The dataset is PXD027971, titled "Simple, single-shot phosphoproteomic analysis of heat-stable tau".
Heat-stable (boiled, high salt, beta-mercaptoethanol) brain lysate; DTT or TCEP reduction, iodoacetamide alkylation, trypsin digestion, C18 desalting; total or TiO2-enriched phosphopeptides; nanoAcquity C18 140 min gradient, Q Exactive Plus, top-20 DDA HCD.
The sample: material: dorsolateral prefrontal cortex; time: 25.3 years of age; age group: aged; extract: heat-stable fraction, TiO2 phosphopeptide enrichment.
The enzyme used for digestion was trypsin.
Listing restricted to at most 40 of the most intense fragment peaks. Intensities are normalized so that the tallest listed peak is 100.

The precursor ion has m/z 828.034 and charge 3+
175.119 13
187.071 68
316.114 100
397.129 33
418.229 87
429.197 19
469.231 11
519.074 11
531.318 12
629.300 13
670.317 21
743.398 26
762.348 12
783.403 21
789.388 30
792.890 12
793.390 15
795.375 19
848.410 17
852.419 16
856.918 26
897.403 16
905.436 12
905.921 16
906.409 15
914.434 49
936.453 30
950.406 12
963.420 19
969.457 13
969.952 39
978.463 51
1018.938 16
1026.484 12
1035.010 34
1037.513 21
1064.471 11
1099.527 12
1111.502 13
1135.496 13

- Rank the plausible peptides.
  DAELQDQEFGKRDS(+79.97)LGTYSSR - 0.98

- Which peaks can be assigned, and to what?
  y1 +R 175.119, y6 670.317, y7 +L 783.403, y8 +S(+79.97) 950.406, y15++ 905.921, y16++ +D 963.420, b2 +DA 187.071, b3 +E 316.114, b4 +L 429.197, y8-H3PO4 852.419, y14-H3PO4++ 792.890, y15-H3PO4++ 856.918, y15-NH3++ 897.403, y16-H3PO4++ 914.434, y17-H3PO4++ 978.463, y17-NH3++ 1018.938, y18-H3PO4++ 1035.010, y19-H3PO4++ 1099.527, parent-H3PO4+++ 795.375, y14-H3PO4++ 13C 793.390